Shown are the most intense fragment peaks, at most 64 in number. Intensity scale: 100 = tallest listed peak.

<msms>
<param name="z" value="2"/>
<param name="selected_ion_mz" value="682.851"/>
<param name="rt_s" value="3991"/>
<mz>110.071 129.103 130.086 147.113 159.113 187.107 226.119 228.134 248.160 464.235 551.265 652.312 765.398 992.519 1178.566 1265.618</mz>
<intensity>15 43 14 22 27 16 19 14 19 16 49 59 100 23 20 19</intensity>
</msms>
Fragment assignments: 129.103 y_1-H2O | 130.086 y_1-NH3 | 147.113 y_1 | 159.113 a_2 | 187.107 b_2 | 226.119 b_3-H2O | 228.134 NL internal | 248.160 y_2 | 464.235 y_4 | 551.265 y_5 | 652.312 y_6 | 765.398 y_7 | 992.519 y_9 | 1265.618 y_12
Match: VSGENLLTSTDTK
Assignment confidence: 99%
Chemical formula: C56H97N15O24 | Intensity explained: 93% | Backbone bonds with an ion: 9 of 12 | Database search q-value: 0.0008 | Residues whose order the peaks leave open: G3-E4, N5-L6, T10-D11

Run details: Proteins were cut into peptides with trypsin. The mass spectrometer was Q Exactive Plus.